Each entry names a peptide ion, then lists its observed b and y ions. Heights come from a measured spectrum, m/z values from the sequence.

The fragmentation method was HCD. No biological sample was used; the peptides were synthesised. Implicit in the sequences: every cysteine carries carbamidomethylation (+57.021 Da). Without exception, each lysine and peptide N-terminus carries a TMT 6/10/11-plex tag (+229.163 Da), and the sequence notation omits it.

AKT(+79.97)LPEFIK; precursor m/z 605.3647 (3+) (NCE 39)
301.207;10 b1
329.736;24 b2(2+)
376.276;80 y1
420.243;8 b3(2+)
431.765;11 y5(2+)
489.360;37 y2
589.833;5 b6(2+)
636.428;44 y3
658.465;5 b2
765.471;18 y4
862.524;100 y5
975.608;20 y6

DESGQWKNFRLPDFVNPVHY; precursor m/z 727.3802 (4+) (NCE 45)
319.140;34 y2
345.197;11 b1
474.240;11 b2
561.272;4 b3
569.639;6 b10(3+)
607.333;2 b11(3+)
618.293;5 b4
639.684;2 b12(3+)
645.348;10 b7(2+)
678.027;100 b13(3+)
702.370;7 b8(2+)
727.049;17 b14(3+)
746.352;8 b5
760.072;5 b15(3+)
775.904;5 b9(2+)
798.087;15 b16(3+)
853.954;4 b10(2+)
932.431;2 b6
1016.536;23 b13(2+)
1090.070;6 b14(2+)
1196.626;4 b16(2+)

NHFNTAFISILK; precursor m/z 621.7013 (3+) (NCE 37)
241.140;5 b2(2+)
314.674;13 b3(2+)
344.213;6 b1
371.695;58 b4(2+)
376.276;65 y1
422.219;82 b5(2+)
457.738;85 b6(2+)
481.272;40 b2
489.360;100 y2
531.272;21 b7(2+)
602.444;31 y3
628.340;16 b3
631.330;2 b9(2+)
689.476;85 y4
742.383;8 b4
802.560;23 y5
843.431;6 b5
914.468;18 b6
949.628;13 y6
1020.665;2 y7
1061.537;11 b7

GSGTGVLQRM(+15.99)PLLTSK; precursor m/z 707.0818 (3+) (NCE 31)
543.317;100 b9(2+)
564.355;100 y3
677.440;50 y4
688.383;100 b6
801.467;50 b7
887.576;100 y6

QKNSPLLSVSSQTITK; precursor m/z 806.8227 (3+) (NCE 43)
358.229;10 b1
376.276;44 y1
415.268;18 b3(2+)
458.784;68 b4(2+)
477.323;67 y2
507.311;17 b5(2+)
563.853;100 b6(2+)
590.407;25 y3
620.395;41 b7(2+)
663.911;34 b8(2+)
691.455;26 y4
713.445;4 b9(2+)
715.487;5 b2
756.961;3 b10(2+)
819.514;5 y5
829.530;9 b3
906.546;7 y6
916.562;8 b4
971.572;2 b14(2+)
993.578;11 y7
1092.646;2 y8
1126.698;5 b6
1179.678;3 y9
1239.782;3 b7
1326.815;2 b8